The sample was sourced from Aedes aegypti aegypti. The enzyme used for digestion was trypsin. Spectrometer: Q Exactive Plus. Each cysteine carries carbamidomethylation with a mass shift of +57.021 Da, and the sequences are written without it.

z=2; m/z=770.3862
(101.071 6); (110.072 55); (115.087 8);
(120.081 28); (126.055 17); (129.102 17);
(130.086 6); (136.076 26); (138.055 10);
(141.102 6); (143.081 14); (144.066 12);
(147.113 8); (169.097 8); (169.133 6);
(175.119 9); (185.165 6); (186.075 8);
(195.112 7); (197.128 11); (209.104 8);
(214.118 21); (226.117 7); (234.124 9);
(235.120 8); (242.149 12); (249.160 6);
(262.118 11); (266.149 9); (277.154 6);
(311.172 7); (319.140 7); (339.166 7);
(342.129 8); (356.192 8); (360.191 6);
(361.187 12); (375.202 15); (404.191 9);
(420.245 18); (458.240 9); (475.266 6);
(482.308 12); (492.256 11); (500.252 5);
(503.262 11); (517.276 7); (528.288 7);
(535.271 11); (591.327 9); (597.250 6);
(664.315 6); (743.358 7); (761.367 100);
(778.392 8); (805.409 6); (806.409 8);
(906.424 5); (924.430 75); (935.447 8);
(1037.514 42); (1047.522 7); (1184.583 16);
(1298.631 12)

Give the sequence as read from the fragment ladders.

The precursor has m/z 770.3862 and charge 2+, which gives a neutral mass of 1538.758 Da.

y series (read from the C-terminus; start 19.018, water plus a proton):
y1 147.113: +128.095 = K
y? 420.245: +273.132 = a gap that fits C(+57.02) + L/I (order open)
y? 535.271: +115.026 = D
y? 664.315: +129.044 = E
y? 761.367: +97.052 = P
y? 924.430: +163.063 = Y
y? 1037.514: +113.084 = L/I
y? 1184.583: +147.069 = F
y? 1298.631: +114.048 = N
Going from the last y ion to the whole peptide (MH+): 241.13 = a gap that fits L/I + Q (order open)

b ladder as read from the N-terminus, with a proton (1.007) as the base:
b2 143.081: +142.074 = maybe A + A
b3 242.149: +99.068 = V
b4 356.192: +114.043 = N
b5 503.262: +147.070 = F

So far the sequence reads [gap 142.074]VNFLYPED[gap 273.132]K, with masses in place of the unread parts. Any L could be I.

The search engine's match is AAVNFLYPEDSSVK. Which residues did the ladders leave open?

AA accounts for the 142.074 gap (calc. 142.074).
SSV accounts for the 273.132 gap (calc. 273.132).
Its calculated mass is 1538.762 Da, and the precursor gives 1538.758.

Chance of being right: 99%
Labelled peaks:
- y7+, 761.367
- y8+, 924.430
- y9+, 1037.514
- imm. F, 120.081
- imm. Y, 136.076
- internal VN, 214.118
- y4+, 420.245
- y1-H2O+, 129.102
- y10+, 1184.583
- internal NFL, 375.202
- b2+, 143.081
- y11+, 1298.631
- b3+, 242.149
- internal VNF, 361.187
- internal NF, 262.118
- y5+, 535.271
- b5+, 503.262
- internal NF-CO, 234.124
- a2+, 115.087
- y1+, 147.113
- internal PED, 342.129
- b4+, 356.192
- y7-H2O+, 743.358
- b4-NH3+, 339.166
- internal LY, 277.154
- a5+, 475.266
- y6+, 664.315
- y1-NH3+, 130.086
- internal LY-CO, 249.160
- y8-H2O+, 906.424